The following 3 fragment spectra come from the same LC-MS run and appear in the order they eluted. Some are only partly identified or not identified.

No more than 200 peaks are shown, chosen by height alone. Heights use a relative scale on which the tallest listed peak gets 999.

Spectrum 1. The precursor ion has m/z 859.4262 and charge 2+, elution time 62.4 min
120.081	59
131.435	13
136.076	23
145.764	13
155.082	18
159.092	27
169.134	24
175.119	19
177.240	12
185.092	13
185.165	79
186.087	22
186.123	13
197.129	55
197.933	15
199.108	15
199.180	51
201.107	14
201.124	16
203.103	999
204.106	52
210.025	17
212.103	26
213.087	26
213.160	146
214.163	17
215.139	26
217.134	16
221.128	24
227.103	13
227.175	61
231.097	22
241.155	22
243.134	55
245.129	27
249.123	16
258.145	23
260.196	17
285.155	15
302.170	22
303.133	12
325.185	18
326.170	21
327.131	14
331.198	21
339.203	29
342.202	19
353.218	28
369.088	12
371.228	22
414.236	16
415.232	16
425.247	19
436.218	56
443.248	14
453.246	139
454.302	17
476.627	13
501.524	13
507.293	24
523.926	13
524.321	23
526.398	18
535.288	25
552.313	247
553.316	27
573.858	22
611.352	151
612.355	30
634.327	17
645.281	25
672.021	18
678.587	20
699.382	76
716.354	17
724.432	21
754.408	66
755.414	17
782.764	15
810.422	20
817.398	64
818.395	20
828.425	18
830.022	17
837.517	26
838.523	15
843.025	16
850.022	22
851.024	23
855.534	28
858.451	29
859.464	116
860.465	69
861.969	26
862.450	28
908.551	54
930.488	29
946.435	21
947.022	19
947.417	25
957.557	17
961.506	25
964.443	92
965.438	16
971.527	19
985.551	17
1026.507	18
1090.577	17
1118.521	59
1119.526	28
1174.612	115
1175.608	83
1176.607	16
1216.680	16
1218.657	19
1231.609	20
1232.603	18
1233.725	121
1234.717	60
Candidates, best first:
1. LVETNMEFPGLANVPS: 0.99
Chemical formula: C76H120N18O25S; Protein: Small ribosomal subunit protein uS4 (rpsD, P48939)
Explained peaks:
120.081: imm. F
185.092: y2-H2O
185.165: a2
203.103: y2
204.106: y2 isotope
213.160: b2
214.163: b2 isotope
285.155: int ANV
302.170: y3
339.203: int PGLA
342.202: b3
415.232: int FPGL
425.247: b4-H2O
443.248: b4
453.246: int PGLAN
552.313: int PGLANV
553.316: int PGLANV isotope
754.408: y8
755.414: y8 isotope
946.435: b8-H2O
947.417: b8-NH3
964.443: b8
965.438: b8 isotope
1118.521: b10
1119.526: b10 isotope
1231.609: b11
1232.603: b11 isotope

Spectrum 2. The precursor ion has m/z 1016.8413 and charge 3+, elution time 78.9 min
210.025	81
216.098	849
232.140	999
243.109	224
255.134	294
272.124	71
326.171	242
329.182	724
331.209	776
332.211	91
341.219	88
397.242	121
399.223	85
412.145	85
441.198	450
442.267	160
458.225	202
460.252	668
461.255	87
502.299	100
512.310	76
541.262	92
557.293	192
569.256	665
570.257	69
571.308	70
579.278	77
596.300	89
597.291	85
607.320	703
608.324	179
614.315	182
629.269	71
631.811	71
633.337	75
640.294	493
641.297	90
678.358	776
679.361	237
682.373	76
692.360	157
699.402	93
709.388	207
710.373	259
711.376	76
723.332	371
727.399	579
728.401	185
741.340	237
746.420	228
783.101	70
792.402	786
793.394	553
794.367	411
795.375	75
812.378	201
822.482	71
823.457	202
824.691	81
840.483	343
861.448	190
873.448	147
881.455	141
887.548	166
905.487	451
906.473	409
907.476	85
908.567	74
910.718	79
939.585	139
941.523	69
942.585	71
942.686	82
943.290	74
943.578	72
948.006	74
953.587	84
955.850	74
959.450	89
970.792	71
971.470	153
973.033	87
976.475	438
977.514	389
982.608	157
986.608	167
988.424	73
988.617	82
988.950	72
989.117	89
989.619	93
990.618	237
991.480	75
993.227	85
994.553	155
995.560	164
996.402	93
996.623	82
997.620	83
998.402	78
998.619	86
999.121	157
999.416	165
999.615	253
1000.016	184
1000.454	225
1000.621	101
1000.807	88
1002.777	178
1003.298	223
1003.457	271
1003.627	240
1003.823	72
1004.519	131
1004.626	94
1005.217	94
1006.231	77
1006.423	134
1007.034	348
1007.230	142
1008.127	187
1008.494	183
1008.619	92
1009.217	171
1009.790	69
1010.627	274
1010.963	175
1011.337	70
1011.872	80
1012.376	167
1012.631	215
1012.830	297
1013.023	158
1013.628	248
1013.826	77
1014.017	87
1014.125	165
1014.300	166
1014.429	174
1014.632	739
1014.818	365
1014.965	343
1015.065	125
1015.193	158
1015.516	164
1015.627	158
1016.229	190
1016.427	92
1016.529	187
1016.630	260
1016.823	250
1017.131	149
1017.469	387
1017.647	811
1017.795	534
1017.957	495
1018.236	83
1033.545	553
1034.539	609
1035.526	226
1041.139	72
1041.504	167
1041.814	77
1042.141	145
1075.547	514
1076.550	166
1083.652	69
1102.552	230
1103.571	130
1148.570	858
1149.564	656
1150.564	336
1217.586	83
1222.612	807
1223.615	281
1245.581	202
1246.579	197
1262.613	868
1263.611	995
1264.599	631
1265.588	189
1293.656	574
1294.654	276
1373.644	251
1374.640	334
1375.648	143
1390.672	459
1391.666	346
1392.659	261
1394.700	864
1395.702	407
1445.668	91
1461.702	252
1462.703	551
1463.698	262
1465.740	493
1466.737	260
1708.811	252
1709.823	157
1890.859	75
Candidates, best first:
1. TNLLDGLITAFAN[Deamidated]NQAQNN[Deamidated]GALNAFEVGR: 0.40
2. TNLLDGLITAFANN[Deamidated]QAQNN[Deamidated]GALNAFEVGR: 0.40
3. TNLLDGLITAFANNQ[Deamidated]AQNN[Deamidated]GALNAFEVGR: 0.05
Positional isomers that this scan does not fully resolve.
Protein: Phenylalanine--tRNA ligase beta subunit (pheT, P74296)
Explained peaks under the best match:
216.098: b2
232.140: y2
329.182: b3
331.209: y3
332.211: y3 isotope
341.219: int NLL
399.223: int LLDG
442.267: b4
460.252: y4
461.255: y4 isotope
557.293: b5
596.300: b6-H2O
597.291: b6-NH3
607.320: y5
608.324: y5 isotope
614.315: b6
631.811: y12²⁺
678.358: y6
679.361: y6 isotope
699.402: a7
709.388: b7-H2O
710.373: b7-NH3
711.376: b7-NH3 isotope
727.399: b7
728.401: b7 isotope
792.402: y7
823.457: b8-NH3
840.483: b8
905.487: y8
941.523: b9
994.553: b10-H2O
995.560: b10-H2O isotope
1033.545: y10
1034.539: y10 isotope
1148.570: y11
1149.564: y11 isotope
1150.564: y11 2nd isotope
1245.581: y12-NH3
1246.579: y12-NH3 isotope
1262.613: y12
1263.611: y12 isotope
1373.644: y13-NH3
1374.640: y13-NH3 isotope
1375.648: y13-NH3 2nd isotope
1390.672: y13
1391.666: y13 isotope
1392.659: y13 2nd isotope
1461.702: y14

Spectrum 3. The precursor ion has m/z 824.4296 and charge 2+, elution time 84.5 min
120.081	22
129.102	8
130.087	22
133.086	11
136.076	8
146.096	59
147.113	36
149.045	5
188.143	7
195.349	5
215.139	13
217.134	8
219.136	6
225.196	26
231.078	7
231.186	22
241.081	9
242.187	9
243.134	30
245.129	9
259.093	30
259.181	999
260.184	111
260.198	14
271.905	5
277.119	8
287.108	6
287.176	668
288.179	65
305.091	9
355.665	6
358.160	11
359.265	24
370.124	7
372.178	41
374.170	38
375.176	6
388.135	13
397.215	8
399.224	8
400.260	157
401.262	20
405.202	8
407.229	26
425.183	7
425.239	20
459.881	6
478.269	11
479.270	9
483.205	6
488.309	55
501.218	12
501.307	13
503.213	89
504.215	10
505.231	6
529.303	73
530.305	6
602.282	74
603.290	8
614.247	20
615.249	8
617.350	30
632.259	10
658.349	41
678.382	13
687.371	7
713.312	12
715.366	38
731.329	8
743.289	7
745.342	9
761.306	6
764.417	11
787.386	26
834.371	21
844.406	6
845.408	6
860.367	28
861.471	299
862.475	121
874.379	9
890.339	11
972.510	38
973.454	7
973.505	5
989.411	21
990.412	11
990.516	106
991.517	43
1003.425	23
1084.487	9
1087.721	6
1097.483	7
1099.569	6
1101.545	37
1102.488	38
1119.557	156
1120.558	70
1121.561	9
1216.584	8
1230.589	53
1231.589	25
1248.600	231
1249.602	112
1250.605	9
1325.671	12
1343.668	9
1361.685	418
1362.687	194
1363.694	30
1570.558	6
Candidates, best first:
1. [Delta:H(2)C(2)]-FLLEEEPFEEVLK: 0.85
Protein: Ycf54-like protein (slr1780, P72777)
Explained peaks:
120.081: imm. F
129.102: y1-H2O
130.087: y1-NH3
146.096: a1
147.113: y1
215.139: int LE-CO
217.134: int PF-CO
241.081: int EE-H2O
242.187: y2-H2O
243.134: int LE
245.129: int PF
259.093: int EE
259.181: a2
260.184: a2 isotope
260.198: y2
277.119: int FE
287.176: b2
288.179: b2 isotope
358.160: int EEV
359.265: y3
370.124: int EEE-H2O
372.178: int LEE
374.170: int EPF
375.176: int EPF isotope
388.135: int EEE
400.260: b3
401.262: b3 isotope
488.309: y4
501.218: int LEEE
501.307: a4
503.213: int EEPF
504.215: int EEPF isotope
505.231: int FEEV
529.303: b4
530.305: b4 isotope
602.282: int PFEEV
603.290: int PFEEV isotope
617.350: y5
658.349: b5
715.366: int PFEEVL
764.417: y6
787.386: b6
861.471: y7
862.475: y7 isotope
972.510: y8-H2O
990.516: y8
991.517: y8 isotope
1101.545: y9-H2O
1119.557: y9
1120.558: y9 isotope
1121.561: y9 2nd isotope
1230.589: y10-H2O
1231.589: y10-H2O isotope
1248.600: y10
1249.602: y10 isotope
1250.605: y10 2nd isotope
1343.668: y11-H2O
1361.685: y11
1362.687: y11 isotope
1363.694: y11 2nd isotope

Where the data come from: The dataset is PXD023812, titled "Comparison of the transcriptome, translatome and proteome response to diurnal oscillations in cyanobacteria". Species sampled: Synechocystis sp. PCC 6803 substr. GT-I. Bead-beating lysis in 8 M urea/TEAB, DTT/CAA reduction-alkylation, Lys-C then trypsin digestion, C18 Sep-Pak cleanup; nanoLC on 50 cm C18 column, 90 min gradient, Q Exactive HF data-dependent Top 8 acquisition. Sample details: strain: PCC 6803 substrain GT-I; material: cells; medium: BG-11; setting: turbidostat photobioreactor, artificial day-night light regime, 7% CO2. Proteolysis was carried out with trypsin. These are HCD spectra acquired on Q Exactive HF.